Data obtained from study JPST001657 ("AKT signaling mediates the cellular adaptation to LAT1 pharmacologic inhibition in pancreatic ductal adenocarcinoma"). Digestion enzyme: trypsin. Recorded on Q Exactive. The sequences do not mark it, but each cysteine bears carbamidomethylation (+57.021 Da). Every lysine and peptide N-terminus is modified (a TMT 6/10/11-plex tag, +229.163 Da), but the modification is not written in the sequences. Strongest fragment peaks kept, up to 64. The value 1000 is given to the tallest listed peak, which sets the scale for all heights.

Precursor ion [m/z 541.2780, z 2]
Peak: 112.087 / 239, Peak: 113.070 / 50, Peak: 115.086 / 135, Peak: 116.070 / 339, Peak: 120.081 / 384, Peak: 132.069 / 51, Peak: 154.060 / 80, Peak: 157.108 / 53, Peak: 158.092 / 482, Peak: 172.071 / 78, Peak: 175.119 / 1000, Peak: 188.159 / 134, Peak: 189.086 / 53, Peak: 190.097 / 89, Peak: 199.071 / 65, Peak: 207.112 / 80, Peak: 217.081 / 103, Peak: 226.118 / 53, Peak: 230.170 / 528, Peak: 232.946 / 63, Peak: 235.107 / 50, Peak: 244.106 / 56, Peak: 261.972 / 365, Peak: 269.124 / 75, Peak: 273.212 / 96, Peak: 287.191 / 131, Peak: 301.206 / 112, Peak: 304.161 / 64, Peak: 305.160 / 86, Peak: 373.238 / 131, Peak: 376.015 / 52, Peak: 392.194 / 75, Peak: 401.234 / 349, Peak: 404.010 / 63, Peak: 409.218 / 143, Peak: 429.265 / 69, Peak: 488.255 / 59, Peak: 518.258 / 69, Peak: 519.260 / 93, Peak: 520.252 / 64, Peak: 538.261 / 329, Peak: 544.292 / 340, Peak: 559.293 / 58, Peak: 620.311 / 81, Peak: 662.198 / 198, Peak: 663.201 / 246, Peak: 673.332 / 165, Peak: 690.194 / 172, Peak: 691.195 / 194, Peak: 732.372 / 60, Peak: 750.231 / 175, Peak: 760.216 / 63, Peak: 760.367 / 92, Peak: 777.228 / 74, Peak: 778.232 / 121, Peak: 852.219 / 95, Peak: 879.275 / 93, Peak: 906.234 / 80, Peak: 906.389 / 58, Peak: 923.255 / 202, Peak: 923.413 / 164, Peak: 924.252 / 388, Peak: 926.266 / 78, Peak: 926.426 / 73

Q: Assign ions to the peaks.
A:
175.119	y1+
409.218	y3+
538.261	y4+
301.206	b1+
429.265	b3+
544.292	b4+
673.332	b5+
760.367	b6+
157.108	y1-H2O+
158.092	y1-NH3+
305.160	y2-NH3+
392.194	y3-NH3+
520.252	y4-H2O+
273.212	a1+
732.372	a6+
112.087	immonium R-NH3
120.081	immonium F
230.170	tag ion

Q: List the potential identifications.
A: AAGN(deam)ESFR
Probability correct: 99%

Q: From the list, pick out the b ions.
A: b1, b3, b4, b5 and b6.

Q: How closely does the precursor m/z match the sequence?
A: The theoretical m/z is 541.2774, which gives an error of +1.1 ppm.

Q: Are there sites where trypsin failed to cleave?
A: None were missed.

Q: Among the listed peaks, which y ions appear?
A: y1, y3 and y4.